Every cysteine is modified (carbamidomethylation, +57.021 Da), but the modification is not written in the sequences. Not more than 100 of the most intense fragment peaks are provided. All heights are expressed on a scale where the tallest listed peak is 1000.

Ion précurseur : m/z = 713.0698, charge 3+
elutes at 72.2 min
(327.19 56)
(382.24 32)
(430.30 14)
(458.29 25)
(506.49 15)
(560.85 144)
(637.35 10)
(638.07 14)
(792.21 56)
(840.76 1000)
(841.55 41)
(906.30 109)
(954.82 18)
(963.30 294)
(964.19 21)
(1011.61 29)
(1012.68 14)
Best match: VLNMPPVIYVPVGIHGYIR, probability 90%
Modifications: none
Formula: C102H161N25O23S
Precursor mass error: -2.0 ppm
Cleavages seen: 5 of 18
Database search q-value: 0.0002
Neutral mass: 2136.188 Da
Fragment ions:
840.76  y15^2
963.30  y17^2
560.85  y15^3
906.30  y16^2
327.19  b3
792.21  y14^2
1011.61  y9
458.29  b4
1012.68  y9 M+1

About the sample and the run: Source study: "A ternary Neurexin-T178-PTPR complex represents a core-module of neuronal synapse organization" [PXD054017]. Species in the dataset: Mus musculus and Rattus norvegicus. Sample conditions: material: brain membrane fraction; treatment: affinity purification with anti-NRX1A; method: Orbitrap Elite, CID top10. Peptides were generated by digestion with trypsin. Fragmentation mode: CID. Fragment masses are of low resolution, good to about 0.5 m/z.